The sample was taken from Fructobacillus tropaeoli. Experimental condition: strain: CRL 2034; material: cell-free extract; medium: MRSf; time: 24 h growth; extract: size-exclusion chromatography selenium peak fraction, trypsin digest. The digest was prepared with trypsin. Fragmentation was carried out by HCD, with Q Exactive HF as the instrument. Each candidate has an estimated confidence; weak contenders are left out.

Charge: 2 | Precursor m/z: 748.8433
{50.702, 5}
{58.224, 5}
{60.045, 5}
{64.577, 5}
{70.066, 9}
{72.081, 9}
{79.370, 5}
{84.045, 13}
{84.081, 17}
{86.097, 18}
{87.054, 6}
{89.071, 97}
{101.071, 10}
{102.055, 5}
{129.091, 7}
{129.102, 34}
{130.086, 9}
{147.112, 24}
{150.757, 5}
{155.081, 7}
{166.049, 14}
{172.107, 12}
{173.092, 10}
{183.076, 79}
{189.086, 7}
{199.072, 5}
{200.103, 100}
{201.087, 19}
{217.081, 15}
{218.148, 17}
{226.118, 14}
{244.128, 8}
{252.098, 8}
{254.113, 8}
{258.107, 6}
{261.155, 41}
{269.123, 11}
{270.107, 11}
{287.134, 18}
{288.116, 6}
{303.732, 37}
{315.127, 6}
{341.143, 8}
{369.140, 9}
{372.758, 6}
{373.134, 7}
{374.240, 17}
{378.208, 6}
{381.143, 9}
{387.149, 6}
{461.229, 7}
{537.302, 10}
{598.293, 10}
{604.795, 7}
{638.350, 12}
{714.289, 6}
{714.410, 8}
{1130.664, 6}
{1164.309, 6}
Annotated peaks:
y1 +K	147.112
y2 +N	261.155
y3 +L	374.240
y4 +Y	537.302
y5 +T	638.350
b2 +AQ	200.103
b3 +S	287.134
y1-H2O	129.102
y1-NH3	130.086
y2-NH3	244.128
b2-NH3	183.076
b3-H2O	269.123
b3-NH3	270.107
a2	172.107
int(EA-CO)	173.092
int(SE-CO)	189.086
int(SE-H2O)	199.072
int(EA)	201.087
int(SE)	217.081
int(QE)	258.107
int(ADQ)	315.127
int(DQE)	373.134
Imm-S	60.045
Imm-E-H2O	84.045
Imm-K-NH3	84.081
Imm-L/I	86.097
Imm-N	87.054
Imm-Q	101.071
Imm-E	102.055
Best candidate: AQSEADQETYLNK (firm, 99%)
Molecular formula: C62H97N17O26
Theoretical neutral mass: 1495.6791 Da
Mass error: -4.7 ppm
Matched intensity: 60%
Bonds covered: 7 of 12
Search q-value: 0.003
Residues the ladder does not order: A1-Q2, E4-E8